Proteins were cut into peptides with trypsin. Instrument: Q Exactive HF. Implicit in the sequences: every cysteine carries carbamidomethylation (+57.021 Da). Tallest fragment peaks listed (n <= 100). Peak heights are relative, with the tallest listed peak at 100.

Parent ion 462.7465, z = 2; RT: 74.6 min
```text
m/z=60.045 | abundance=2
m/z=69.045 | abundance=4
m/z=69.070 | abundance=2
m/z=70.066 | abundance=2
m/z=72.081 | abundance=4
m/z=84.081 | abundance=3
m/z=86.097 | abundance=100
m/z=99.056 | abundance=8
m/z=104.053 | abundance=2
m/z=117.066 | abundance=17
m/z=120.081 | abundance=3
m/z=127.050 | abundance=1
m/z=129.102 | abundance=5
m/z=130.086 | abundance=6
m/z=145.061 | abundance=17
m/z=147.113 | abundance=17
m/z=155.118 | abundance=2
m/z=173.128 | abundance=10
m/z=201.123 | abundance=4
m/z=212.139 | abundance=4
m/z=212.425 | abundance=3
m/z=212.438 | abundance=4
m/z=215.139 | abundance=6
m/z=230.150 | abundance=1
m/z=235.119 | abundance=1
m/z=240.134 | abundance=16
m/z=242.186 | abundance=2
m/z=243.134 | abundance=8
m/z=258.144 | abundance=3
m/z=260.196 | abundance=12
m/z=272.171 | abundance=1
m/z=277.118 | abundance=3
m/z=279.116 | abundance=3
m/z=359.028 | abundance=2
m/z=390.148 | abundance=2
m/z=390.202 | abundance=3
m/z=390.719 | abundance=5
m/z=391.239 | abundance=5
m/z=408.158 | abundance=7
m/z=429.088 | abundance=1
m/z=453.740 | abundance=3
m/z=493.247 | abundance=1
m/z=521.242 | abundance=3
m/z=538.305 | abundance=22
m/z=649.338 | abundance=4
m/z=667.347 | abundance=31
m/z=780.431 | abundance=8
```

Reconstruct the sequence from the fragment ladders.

The precursor appears at m/z 462.7465 with charge 2+; its neutral mass is 923.478 Da.

y ladder (C-terminus first), start = water + proton (19.018):
y1 147.113: +128.095 = K
y2 260.196: +113.083 = L/I
y3 391.239: +131.043 = M
y4 538.305: +147.066 = F
y5 667.347: +129.042 = E
y6 780.431: +113.084 = L/I
What is left from the last y ion to MH+: 144.05 = maybe G + S; order not shown

b series, N-terminal end first, starting from the mass of a proton (1.007):
b2 145.061: +144.054 = maybe G + S; order not shown
b3 258.144: +113.083 = L/I

Putting the steps together: (144.054 Da)LEFMLK. This is not a full sequence. L is written for L/I.

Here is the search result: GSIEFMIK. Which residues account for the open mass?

GS accounts for the 144.054 gap (calc. 144.053).
Whole peptide: calculated 923.479 Da, measured 923.478.

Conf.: 0.99
Labelled peaks: 60.05 is imm. S, 84.08 is imm. K-NH3, 86.10 is imm. L/I, 104.05 is imm. M, 117.07 is a2, 120.08 is imm. F, 127.05 is b2-H2O, 129.10 is y1-H2O, 130.09 is y1-NH3, 145.06 is b2, 147.11 is y1, 173.13 is internal-SI-CO, 201.12 is internal-SI, 215.14 is internal-IE-CO, 230.15 is a3, 240.13 is b3-H2O, 242.19 is y2-H2O, 243.13 is internal-IE, 258.14 is b3, 260.20 is y2, 277.12 is internal-EF, 279.12 is internal-FM, 390.15 is internal-EFM-H2O, 390.20 is internal-IEF, 390.72 is y6++, 391.24 is y3, 408.16 is internal-EFM, 453.74 is p-H2O++, 521.24 is internal-IEFM, 538.31 is y4, 649.34 is y5-H2O, 667.35 is y5, 780.43 is y6